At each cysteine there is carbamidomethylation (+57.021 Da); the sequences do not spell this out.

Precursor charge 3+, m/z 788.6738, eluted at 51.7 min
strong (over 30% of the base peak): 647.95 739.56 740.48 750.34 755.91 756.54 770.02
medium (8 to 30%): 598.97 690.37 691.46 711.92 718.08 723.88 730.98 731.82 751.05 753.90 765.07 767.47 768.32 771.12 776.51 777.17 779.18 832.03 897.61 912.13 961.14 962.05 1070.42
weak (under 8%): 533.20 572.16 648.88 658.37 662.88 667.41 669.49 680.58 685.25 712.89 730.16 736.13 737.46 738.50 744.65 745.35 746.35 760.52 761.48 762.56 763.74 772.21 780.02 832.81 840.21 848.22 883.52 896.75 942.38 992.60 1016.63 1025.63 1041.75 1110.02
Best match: GPCEGAIQEKPPDGS[Phospho]LDGEEAK
Conf.: 99%
Bond coverage: 9 of 21
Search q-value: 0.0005
Organism: Mus musculus
Residues whose order the peaks leave open: P2-E4, G5-A6, P11-D13, G14-D17, G18-K22
Ions assigned:
- 533.20: y5
- 572.16: b6
- 598.97: y12-H3PO4 2+ or y11 2+
- 647.95: y12 2+
- 662.88: y13-H3PO4 2+
- 685.25: b7
- 690.37: b13 2+
- 711.92: y13 2+
- 755.91: p-H3PO4 3+
- 767.47: y14-H2O 2+
- 770.02: y21 3+
- 776.51: y14 2+
- 883.52: y17-H3PO4 2+
- 912.13: y18-H3PO4 2+
- 942.38: b9
- 961.14: y18 2+
- 1070.42: b10

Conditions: Biological source: Mus musculus. The digest was prepared with trypsin. Spectra from LTQ Orbitrap Elite, fragmentation method CID. Fragments were measured at unit resolution, so match them within 0.5 m/z.